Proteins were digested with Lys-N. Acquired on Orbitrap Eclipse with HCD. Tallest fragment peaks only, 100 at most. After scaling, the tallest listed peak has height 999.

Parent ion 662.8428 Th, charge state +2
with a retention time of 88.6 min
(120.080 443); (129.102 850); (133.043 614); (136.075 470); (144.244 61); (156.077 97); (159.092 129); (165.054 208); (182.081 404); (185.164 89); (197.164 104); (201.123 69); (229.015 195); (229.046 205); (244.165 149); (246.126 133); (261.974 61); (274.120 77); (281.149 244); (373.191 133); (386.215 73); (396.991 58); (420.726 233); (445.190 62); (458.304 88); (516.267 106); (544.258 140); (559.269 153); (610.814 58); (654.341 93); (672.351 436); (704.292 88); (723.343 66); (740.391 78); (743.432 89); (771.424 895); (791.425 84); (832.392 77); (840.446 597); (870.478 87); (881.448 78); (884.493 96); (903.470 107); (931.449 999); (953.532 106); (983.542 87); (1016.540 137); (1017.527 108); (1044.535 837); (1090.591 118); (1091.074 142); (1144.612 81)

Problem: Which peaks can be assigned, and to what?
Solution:
  133.04 imm(C(cam))
  136.08 imm(Y)
  182.08 y1
  201.12 VT internal
  246.13 C[Carbamidomethyl]L-CO internal
  274.12 C[Carbamidomethyl]L internal
  281.15 y2
  373.19 LVC[Carbamidomethyl] internal
  386.22 b7 2+
  445.19 TDDL internal
  559.27 b5
  672.35 b6
  743.43 a7
  771.42 b7
  881.45 y7
  931.45 b8
  1016.54 a9
  1044.54 b9

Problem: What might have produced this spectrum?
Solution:
  KVTDDLVC[Carbamidomethyl]LVY (very high)

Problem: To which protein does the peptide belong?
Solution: Signal recognition particle 9 kDa protein (SRP9, P49458), residues 41 to 51.

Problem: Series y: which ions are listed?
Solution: y1, y2 and y7.

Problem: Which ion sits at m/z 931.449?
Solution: The peak at m/z 931.449 is the ion b8, which here means the first 8 residues (KVTDDLVC), charge 1+.